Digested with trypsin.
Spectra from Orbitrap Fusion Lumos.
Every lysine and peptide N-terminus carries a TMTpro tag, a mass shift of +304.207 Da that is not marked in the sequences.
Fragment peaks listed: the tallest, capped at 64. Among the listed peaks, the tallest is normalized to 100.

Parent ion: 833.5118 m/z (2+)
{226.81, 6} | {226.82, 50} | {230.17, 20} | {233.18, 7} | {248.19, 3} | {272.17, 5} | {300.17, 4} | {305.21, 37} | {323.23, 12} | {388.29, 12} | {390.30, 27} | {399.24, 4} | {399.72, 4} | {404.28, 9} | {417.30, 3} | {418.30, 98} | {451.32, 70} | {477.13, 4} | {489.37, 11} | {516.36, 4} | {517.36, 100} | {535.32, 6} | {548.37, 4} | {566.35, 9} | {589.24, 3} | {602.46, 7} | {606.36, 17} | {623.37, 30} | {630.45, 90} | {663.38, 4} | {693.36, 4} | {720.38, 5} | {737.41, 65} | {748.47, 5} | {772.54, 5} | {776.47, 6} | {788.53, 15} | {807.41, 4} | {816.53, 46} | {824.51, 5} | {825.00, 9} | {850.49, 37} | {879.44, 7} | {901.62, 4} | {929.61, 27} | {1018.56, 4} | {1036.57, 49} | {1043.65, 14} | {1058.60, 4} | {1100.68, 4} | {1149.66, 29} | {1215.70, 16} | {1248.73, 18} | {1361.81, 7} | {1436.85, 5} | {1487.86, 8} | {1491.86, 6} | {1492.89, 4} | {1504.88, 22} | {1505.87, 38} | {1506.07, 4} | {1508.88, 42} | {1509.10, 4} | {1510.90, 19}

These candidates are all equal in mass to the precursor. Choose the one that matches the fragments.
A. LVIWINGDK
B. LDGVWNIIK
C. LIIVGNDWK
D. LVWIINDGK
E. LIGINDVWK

A

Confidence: confident, 99%
Assigned peaks: 272.17: int(IW-CO); 300.17: int(IW); 305.21: cleaved tag; 390.30: a1; 399.24: int(VIW); 418.30: b1; 451.32: y1; 489.37: a2; 517.36: b2; 566.35: y2; 602.46: a3; 623.37: y3; 630.45: b3; 720.38: y4-NH3; 737.41: y4; 788.53: a4; 816.53: b4; 825.00: precursor-NH3²⁺; 850.49: y5; 901.62: a5; 929.61: b5; 1018.56: y6-H2O; 1036.57: y6; 1043.65: b6; 1100.68: b7; 1149.66: y7; 1215.70: b8; 1248.73: y8